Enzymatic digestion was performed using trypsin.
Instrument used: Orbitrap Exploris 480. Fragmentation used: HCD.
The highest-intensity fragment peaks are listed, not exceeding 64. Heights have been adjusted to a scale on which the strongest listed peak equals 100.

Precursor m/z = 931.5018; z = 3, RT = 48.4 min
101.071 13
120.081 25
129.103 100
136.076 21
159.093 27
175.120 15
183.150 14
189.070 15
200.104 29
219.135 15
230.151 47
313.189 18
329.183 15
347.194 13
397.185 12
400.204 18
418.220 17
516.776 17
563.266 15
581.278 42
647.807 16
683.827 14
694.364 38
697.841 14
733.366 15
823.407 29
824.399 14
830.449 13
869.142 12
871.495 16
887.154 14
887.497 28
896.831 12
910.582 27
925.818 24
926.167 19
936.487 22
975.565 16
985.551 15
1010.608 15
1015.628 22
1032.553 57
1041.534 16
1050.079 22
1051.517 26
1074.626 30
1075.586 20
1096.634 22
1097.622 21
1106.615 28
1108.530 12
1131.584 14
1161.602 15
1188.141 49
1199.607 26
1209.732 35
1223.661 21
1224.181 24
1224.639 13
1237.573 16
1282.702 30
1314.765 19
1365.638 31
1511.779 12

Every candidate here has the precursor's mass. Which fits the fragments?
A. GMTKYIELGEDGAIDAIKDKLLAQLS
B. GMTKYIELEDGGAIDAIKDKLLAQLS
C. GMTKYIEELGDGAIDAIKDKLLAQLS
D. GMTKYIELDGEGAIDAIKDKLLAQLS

Answer: D

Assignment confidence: 99%
Annotated peaks:
101.07: Imm-Q
136.08: Imm-Y
189.07: b2
200.10: internal AQ
219.14: y2
230.15: internal TK
313.19: internal LAQ
329.18: y3-H2O
347.19: y3
400.20: b4-H2O
418.22: b4
563.27: b5-H2O
581.28: b5
647.81: b12²⁺
694.36: b6
823.41: b7
824.40: b16-NH3²⁺
871.50: y17²⁺
925.82: prec-NH3³⁺
936.49: b8
985.55: y19²⁺
1015.63: y9
1050.08: y20²⁺
1051.52: b9
1097.62: y21-H2O²⁺
1106.62: y21²⁺
1108.53: b10
1131.58: b21²⁺
1188.14: b22²⁺
1223.66: b23²⁺
1237.57: b11
1314.77: y12
1365.64: b13